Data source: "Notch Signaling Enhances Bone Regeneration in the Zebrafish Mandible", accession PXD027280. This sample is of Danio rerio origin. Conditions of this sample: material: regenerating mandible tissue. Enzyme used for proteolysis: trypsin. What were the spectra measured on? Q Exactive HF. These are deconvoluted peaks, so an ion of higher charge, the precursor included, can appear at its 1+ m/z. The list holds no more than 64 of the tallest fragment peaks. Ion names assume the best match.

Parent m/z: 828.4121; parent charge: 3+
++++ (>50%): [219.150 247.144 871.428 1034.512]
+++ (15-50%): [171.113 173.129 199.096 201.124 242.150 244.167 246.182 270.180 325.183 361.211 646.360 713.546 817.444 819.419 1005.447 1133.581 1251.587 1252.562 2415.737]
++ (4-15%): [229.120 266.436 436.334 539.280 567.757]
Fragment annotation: y2 +VK at 246.182; y3 +D at 361.211; y5 +WV at 646.360; y9 at 1034.512; y10 +V at 1133.581; b2 +FV at 247.144; b11 at 1251.587; a2 at 219.150; int(VA) at 171.113; int(EV-CO) at 201.124; int(EV) at 229.120
Best hit: FVAYYHVGANEVVSDSVWVDVK [90%]
Modified residues: none
Formula: C116H167N27O34
Theoretical neutral mass: 2482.2169 Da
Mass error: -1.0 ppm
Bond coverage: 7 of 21